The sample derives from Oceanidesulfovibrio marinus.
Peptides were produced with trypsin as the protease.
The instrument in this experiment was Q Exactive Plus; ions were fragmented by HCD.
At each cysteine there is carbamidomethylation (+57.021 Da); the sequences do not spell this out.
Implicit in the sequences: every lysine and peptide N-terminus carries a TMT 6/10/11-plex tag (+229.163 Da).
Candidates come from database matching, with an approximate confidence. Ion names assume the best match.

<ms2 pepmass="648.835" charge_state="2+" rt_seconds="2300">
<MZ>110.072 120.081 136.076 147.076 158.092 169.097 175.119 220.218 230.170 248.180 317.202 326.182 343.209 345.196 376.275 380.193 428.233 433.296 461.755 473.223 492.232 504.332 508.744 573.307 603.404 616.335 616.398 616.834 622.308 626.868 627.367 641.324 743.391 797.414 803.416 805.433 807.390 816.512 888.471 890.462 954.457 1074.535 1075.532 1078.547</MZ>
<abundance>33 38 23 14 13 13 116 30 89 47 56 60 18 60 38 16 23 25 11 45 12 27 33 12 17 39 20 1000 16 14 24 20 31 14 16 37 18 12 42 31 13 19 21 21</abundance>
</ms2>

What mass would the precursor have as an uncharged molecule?
1295.655 Da, calculated as (m/z − 1.00728) × 2.

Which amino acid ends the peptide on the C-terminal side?
R, that is, arginine.

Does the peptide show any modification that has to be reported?
Yes (oxidation on M2).

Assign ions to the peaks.
| m/z | ion |
|---|---|
| 175.119 | y1 |
| 343.209 | y3 |
| 805.433 | y7 |
| 345.196 | b1 |
| 492.232 | b2 |
| 807.390 | b5 |
| 954.457 | b6 |
| 158.092 | y1-NH3 |
| 326.182 | y3-NH3 |
| 888.471 | y8-CH4SO |
| 428.233 | b2-CH4SO |
| 743.391 | b5-CH4SO |
| 890.462 | b6-CH4SO |
| 317.202 | a1 |
| 616.834 | parent-CH4SO²⁺ |
| 120.081 | imm F |
| 230.170 | intact tag |

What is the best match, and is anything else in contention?
DM[+15.9949]PFAFPAR (confidence 0.99)

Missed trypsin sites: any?
Zero.

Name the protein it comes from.
CoB--CoM heterodisulfide reductase iron-sulfur subunit A family protein (DQK91_00235, A0A6P1ZKR0), residues 135 to 143.